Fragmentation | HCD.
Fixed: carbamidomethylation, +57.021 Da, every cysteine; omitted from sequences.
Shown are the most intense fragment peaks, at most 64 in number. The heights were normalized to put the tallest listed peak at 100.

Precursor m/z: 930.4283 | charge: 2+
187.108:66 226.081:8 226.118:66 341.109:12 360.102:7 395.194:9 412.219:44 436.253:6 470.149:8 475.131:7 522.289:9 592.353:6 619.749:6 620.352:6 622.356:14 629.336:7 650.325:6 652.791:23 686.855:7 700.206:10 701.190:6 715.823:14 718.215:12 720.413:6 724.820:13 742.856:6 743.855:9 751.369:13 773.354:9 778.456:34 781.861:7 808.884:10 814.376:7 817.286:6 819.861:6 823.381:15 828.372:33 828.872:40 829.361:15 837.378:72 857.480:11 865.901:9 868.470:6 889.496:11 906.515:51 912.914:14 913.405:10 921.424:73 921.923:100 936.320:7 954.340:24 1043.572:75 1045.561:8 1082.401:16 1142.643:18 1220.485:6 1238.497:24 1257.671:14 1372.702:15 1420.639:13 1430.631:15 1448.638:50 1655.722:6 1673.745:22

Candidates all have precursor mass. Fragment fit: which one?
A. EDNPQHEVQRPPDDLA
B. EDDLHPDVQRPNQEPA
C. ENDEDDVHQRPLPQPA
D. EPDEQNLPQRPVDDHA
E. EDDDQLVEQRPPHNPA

Answer: C

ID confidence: very strong, 99%
Identified fragments:
mz,ion
187.11,y(2)
226.08,b(2)-H2O
226.12,int. PQ
341.11,b(3)-H2O
360.10,int. DED
395.19,y(4)-NH3
412.22,y(4)
436.25,int. PLPQ
470.15,b(4)-H2O
475.13,int. DEDD
522.29,y(9)++
619.75,b(10)++
622.36,y(6)
629.34,y(11)++
686.86,y(12)++
700.21,b(6)-H2O
701.19,b(6)-NH3
715.82,b(12)-H2O++
718.22,b(6)
724.82,b(12)++
742.86,y(13)-NH3++
751.37,y(13)++
773.35,b(13)++
778.46,y(7)
808.88,y(14)++
817.29,b(7)
828.37,b(14)-H2O++
828.87,b(14)-NH3++
837.38,b(14)++
865.90,y(15)++
889.50,y(8)-NH3
906.52,y(8)
921.42,p-H2O++
921.92,p-NH3++
936.32,b(8)-H2O
954.34,b(8)
1043.57,y(9)
1082.40,b(9)
1142.64,y(10)
1220.49,b(10)-H2O
1238.50,b(10)
1257.67,y(11)
1372.70,y(12)
1420.64,a(12)
1430.63,b(12)-H2O
1448.64,b(12)
1655.72,b(14)-H2O
1673.75,b(14)